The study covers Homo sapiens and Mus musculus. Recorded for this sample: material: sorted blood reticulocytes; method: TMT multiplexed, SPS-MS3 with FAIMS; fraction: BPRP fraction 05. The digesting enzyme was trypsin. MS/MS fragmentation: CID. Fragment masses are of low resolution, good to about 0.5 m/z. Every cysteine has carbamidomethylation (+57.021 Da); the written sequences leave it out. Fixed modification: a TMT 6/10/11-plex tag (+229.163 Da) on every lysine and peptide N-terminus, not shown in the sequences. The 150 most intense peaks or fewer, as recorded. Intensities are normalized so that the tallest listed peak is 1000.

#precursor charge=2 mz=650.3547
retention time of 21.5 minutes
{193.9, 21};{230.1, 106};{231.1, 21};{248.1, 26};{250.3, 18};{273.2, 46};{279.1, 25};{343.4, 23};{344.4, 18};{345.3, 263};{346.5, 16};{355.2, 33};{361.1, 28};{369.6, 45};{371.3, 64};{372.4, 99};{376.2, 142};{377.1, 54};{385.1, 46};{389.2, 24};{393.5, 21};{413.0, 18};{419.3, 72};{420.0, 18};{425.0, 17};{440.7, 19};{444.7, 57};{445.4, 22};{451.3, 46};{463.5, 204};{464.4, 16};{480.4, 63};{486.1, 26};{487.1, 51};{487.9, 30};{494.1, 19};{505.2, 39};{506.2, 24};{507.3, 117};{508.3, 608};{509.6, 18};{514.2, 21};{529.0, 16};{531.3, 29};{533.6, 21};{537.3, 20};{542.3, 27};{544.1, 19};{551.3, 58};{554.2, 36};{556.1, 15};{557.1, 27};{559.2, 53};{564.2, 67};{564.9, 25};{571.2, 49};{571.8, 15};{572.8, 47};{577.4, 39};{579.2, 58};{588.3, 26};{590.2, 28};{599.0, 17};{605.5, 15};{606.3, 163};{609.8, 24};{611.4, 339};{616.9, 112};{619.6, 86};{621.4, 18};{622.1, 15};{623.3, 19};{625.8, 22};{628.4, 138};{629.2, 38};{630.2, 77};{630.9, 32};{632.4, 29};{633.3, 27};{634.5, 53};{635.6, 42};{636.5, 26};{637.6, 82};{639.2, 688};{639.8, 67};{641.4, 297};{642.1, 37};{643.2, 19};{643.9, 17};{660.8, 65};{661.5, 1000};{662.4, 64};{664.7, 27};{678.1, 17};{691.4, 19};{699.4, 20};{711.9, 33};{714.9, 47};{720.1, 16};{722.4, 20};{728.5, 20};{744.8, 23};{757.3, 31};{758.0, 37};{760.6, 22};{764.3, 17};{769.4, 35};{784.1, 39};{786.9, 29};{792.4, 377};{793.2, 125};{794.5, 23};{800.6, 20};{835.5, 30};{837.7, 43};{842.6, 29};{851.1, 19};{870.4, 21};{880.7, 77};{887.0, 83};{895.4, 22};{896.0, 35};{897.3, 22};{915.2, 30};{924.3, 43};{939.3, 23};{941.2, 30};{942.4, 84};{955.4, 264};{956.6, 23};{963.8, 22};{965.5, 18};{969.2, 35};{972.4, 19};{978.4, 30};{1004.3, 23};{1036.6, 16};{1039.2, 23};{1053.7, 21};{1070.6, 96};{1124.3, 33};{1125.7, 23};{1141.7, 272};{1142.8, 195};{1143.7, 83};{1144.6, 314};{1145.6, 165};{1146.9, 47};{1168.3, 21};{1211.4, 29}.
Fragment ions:
376.2: y1 +K
463.5: y2 +S
661.5: y4 +PT
792.4: y5 +M
955.4: y6 +Y
345.3: b1 +D
508.3: b2 +Y
639.2: b3 +M
924.3: b6 +PTS
611.4: a3
641.4: precursor-H2O 2+
464.4: y2 isotope
662.4: y4 isotope
793.2: y5 isotope
956.6: y6 isotope
Match: DYMPTSK (0.98)
Mods: only the fixed ones | Mass error: +0.2 ppm | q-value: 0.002 | Protein match: Telomerase-binding protein EST1A (Smg6, P61406) | Position in protein: 1369-1375 | Observed mass: 1298.695 Da